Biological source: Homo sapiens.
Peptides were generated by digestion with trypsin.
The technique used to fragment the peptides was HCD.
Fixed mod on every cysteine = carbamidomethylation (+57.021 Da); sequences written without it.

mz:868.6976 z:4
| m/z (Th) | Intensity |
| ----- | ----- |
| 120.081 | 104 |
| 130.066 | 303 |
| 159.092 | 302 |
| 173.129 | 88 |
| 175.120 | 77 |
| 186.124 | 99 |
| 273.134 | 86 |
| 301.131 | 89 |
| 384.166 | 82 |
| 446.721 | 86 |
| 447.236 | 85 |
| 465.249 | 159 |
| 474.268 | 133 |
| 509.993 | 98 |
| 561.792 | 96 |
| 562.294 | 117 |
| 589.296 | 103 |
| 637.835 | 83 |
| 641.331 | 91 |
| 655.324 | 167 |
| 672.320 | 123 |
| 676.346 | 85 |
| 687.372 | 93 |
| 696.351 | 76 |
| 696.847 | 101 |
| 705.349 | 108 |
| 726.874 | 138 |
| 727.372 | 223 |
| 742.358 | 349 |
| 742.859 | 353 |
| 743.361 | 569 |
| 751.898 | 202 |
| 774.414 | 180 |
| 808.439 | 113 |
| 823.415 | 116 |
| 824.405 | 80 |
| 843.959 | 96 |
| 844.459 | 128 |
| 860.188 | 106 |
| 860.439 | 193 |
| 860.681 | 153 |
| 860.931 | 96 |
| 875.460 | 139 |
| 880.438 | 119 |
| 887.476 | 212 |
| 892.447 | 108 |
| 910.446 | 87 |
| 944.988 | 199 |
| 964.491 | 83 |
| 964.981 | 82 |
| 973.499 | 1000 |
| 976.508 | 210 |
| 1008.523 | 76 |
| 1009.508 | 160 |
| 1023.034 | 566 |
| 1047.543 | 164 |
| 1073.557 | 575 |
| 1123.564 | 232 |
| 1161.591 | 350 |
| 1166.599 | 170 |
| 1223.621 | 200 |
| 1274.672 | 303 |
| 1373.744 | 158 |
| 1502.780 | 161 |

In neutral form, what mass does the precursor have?
It comes to 3470.761 Da, via (m/z − 1.00728) × 4.

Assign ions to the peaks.
y1 +R (175.120), y4 +ELG (474.268), y5 +D (589.296), y7 +GK (774.414), y8 +T (875.460), y9 +T (976.508), y10 +A (1047.543), y11 +N (1161.591), y12 +I (1274.672), y12++ (637.835), y13 +V (1373.744), y13++ (687.372), y14 +E (1502.780), y14++ (751.898), y15++ +I (808.439), y16++ +A (843.959), y17++ +S (887.476), y18++ +D (944.988), y19++ +G (973.499), y20++ +V (1023.034), y21++ +T (1073.557), y22++ +W (1166.599), y23++ +N (1223.621), y19-H2O++ (964.491), y19-NH3++ (964.981), b5-NH3 (465.249), b7-NH3 (676.346), b8-NH3 (823.415), b9-NH3 (910.446), b10-H2O (1008.523), b10-NH3 (1009.508), b11-NH3 (1123.564), b11-H2O++ (561.792), b12-NH3++ (655.324), b13-H2O++ (705.349), internal-GK (186.124), internal-NW-CO (273.134), internal-NW (301.131), imm F (120.081), imm W (159.092), b11-H2O++ iso1 (562.294), y16++ iso1 (844.459)

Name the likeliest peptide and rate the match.
QPGKAPNFSVNWTVGDSAIEVINATTGKDELGR (99%)

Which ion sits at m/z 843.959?
The peak at m/z 843.959 belongs to y16++, i.e. the last 16 residues (AIEVINATTGKDELGR), charge 2+.